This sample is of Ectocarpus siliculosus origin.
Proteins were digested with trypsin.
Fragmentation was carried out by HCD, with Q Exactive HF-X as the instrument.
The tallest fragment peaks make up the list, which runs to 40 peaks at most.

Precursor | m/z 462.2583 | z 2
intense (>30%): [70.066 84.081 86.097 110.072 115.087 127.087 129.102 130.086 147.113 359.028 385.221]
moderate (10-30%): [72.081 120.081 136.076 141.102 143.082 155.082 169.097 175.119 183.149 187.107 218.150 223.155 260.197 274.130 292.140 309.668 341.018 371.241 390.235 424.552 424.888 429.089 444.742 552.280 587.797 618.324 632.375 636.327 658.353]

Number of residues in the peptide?
Number of residues: 8.

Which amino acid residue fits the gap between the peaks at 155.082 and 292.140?
The gap equals 137.058 and corresponds to histidine (H), which has a residue mass of 137.059.

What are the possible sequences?
1) GPHSVWLK, probability 0.99

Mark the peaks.
70.066: imm P; 72.081: imm V; 84.081: imm K-17; 86.097: imm L/I; 110.072: imm H; 127.087: a2; 129.102: y1-18; 130.086: y1-17; 147.113: y1; 155.082: b2; 169.097: internal SV-18; 187.107: internal SV; 260.197: y2; 274.130: b3-18; 292.140: b3; 385.221: y6^2+; 632.375: y5